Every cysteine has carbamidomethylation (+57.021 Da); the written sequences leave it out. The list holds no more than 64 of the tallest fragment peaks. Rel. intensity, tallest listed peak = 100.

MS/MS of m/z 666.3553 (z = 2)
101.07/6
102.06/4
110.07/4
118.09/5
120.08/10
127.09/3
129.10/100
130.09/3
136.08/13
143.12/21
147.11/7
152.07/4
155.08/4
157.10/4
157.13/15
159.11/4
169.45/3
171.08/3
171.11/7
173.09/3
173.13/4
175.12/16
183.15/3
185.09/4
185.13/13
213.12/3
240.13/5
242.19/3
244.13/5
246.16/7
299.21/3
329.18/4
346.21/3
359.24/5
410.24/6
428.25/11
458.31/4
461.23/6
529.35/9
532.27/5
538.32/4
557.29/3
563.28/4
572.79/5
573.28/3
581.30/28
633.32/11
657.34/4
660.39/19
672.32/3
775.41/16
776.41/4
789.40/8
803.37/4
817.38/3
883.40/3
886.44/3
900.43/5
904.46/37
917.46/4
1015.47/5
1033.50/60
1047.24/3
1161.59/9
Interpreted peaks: 175.12 (y1 +R) | 246.16 (y2 +A) | 359.24 (y3 +I) | 458.31 (y4 +V) | 529.35 (y5 +A) | 660.39 (y6 +M) | 775.41 (y7 +D) | 904.46 (y8 +E) | 1033.50 (y9 +E) | 1161.59 (y10 +K) | 581.30 (y10 2+) | 171.11 (b2 +GL) | 299.21 (b3 +K) | 428.25 (b4 +E) | 557.29 (b5 +E) | 672.32 (b6 +D) | 803.37 (b7 +M) | 886.44 (y8-H2O) | 572.79 (y10-NH3 2+) | 410.24 (b4-H2O) | 143.12 (a2) | 157.13 (internal IA-CO) | 185.13 (internal IA) | 242.19 (internal LK) | 102.06 (immonium E)
Shortlist:
1) GLKEEDMAVIAR	confident
Mods: none | Chemical formula: C56H98N16O19S | Calculated monoisotopic mass: 1330.6915 Da | Explained intensity: 53% | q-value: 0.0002 | Organism: Anaerostipes caccae | Precursor neutral mass: 1330.696 Da | Order taken from the database: G1-L2

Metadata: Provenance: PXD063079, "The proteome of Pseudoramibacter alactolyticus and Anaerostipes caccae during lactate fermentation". Species listed for the study: Anaerostipes caccae and Pseudoramibacter alactolyticus. Recorded for this sample: material: cells; time: mid-exponential phase. Protein digestion was performed with trypsin. Data were collected with HCD fragmentation on Q Exactive.